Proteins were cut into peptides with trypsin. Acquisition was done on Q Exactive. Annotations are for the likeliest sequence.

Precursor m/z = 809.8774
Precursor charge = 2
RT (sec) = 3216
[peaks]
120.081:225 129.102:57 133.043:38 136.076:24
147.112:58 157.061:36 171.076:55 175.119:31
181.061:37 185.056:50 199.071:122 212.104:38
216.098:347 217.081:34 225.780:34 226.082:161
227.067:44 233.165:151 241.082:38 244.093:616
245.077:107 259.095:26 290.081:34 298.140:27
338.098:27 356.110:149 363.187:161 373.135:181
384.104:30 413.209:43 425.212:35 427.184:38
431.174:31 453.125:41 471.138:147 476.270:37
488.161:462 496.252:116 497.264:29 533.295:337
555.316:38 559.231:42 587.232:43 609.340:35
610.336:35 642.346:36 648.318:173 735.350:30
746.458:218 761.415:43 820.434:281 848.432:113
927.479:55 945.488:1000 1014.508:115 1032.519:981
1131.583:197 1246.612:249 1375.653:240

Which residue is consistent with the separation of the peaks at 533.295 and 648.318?
Spacing 115.023 -> aspartate (D), residue mass 115.027.

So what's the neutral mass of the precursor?
Computed: 1617.740 Da. Method: (m/z − 1.00728) × 2.

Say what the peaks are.
945.49 = y9, 1032.52 = y10, 244.09 = b2, 488.16 = b4, 216.10 = a2, 533.30 = y5, 1246.61 = y12, 1375.65 = y13, 1131.58 = y11, 373.14 = b3, 648.32 = y6, 363.19 = y3, 226.08 = b2-H2O, 356.11 = b3-NH3, 471.14 = b4-NH3, 199.07 = internal SE-H2O, 1014.51 = y10-H2O, 848.43 = y8, 245.08 = internal ED, 147.11 = y1, 129.10 = y1-H2O, 927.48 = y9-H2O, 227.07 = b2-NH3, 587.23 = b5, 559.23 = a5, 476.27 = y4, 217.08 = internal SE, 431.17 = internal EDVS

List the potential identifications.
NEEDVSPSLDGLSEK (secure, 99%)